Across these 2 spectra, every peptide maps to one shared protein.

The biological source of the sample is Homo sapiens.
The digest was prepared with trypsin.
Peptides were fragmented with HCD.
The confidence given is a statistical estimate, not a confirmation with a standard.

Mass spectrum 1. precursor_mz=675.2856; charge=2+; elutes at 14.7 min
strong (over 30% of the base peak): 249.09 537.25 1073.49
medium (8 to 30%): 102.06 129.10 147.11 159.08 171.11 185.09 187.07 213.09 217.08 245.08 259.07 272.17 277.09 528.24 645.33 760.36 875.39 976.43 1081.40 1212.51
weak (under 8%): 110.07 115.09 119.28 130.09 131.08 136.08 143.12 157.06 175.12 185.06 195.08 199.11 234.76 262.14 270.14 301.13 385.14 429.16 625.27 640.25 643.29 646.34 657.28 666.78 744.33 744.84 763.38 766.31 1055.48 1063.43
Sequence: M[Oxidation]EPTDDGNTTPR - 99%
Annotation:
m/z 175.12: y1 +R
m/z 272.17: y2 +P
m/z 645.33: y6
m/z 760.36: y7 +D
m/z 875.39: y8 +D
m/z 976.43: y9 +T
m/z 1073.49: y10 +P
m/z 537.25: y10^2
m/z 277.09: b2 +M[Oxidation]E
m/z 1055.48: y10-H2O
m/z 528.24: y10-H2O^2
m/z 213.09: b2-CH4SO
m/z 259.07: b2-H2O
m/z 249.09: a2
m/z 643.29: precursor-CH4SO^2
m/z 666.78: precursor-NH3^2
m/z 171.11: int PT-CO
m/z 199.11: int PT
m/z 217.08: int TD
m/z 429.16: int PTDD
m/z 102.06: E immonium

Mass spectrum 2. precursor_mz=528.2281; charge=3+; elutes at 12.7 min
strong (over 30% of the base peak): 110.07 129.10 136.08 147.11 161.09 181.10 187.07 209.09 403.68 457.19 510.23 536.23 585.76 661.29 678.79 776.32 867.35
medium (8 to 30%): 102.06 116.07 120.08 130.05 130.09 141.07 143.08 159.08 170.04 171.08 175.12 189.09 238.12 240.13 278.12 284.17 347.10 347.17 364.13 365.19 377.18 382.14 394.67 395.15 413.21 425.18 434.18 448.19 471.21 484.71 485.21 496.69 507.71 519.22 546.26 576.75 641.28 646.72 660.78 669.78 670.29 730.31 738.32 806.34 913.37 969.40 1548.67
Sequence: EPGEVGTHN[Deamidated]DNQER - 99%
Annotation:
m/z 175.12: y1 +R
m/z 546.26: y4 +NQE
m/z 661.29: y5 +D
m/z 776.32: y6 +N[Deamidated]
m/z 913.37: y7 +H
m/z 457.19: y7^2
m/z 507.71: y8^2 +T
m/z 536.23: y9^2 +G
m/z 585.76: y10^2 +V
m/z 678.79: y12^2 +GE
m/z 485.21: y13^3 +P
m/z 519.22: b10^2
m/z 448.19: y7-H2O^2
m/z 576.75: y10-H2O^2
m/z 641.28: y11-H2O^2
m/z 669.78: y12-H2O^2
m/z 209.09: b2-H2O
m/z 395.15: b4-H2O
m/z 102.06: a1
m/z 110.07: H immonium

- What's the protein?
  SPARC-like protein 1 (SPARCL1, Q14515).

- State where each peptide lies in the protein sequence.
  EPGEVGTHNDNQER (207-220), MEPTDDGNTTPR (322-333).

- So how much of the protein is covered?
  Residues covered: 26; residues in the protein: 664; coverage: 4%.